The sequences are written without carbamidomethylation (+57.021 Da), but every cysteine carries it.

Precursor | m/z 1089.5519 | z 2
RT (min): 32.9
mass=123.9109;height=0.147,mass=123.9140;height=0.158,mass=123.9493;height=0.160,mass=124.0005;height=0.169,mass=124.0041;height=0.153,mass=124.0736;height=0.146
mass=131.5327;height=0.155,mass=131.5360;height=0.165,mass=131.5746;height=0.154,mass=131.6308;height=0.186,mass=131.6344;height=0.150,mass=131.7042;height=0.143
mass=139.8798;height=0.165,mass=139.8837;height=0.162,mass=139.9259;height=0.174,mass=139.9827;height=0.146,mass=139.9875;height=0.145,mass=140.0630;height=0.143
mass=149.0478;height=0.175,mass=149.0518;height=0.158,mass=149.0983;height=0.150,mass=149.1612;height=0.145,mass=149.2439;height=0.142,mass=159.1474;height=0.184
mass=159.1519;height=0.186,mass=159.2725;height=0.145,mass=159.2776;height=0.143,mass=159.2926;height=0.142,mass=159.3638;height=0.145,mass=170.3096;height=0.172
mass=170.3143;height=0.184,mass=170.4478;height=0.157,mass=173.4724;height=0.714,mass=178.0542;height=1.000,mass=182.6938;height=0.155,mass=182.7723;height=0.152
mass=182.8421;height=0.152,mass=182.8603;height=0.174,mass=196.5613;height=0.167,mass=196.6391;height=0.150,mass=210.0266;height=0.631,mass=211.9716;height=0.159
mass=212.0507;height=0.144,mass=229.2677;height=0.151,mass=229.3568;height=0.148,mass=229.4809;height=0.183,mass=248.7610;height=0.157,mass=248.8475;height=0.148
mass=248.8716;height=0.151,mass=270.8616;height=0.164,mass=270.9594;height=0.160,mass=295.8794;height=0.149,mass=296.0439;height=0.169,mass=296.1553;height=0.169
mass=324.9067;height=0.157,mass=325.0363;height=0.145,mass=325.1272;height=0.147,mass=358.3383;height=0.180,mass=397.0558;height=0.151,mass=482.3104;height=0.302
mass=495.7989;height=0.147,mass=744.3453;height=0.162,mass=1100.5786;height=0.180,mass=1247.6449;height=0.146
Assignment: AGGAIGNINYFGGDEFIPIPR [60%]
Annotated peaks: 482.3104: y(4) | 1100.5786: y(10) | 1247.6449: y(11)

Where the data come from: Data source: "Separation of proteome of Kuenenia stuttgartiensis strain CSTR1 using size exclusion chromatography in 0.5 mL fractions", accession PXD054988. Origin (species): Candidatus Kuenenia stuttgartensis. The sample: run type: fraction series; strain: CSTR1; material: cell extract; extract: size exclusion fraction F18 (0.5 mL); fraction: F18. Cleavage enzyme: trypsin. The instrument was Orbitrap Fusion, and the fragmentation method was HCD.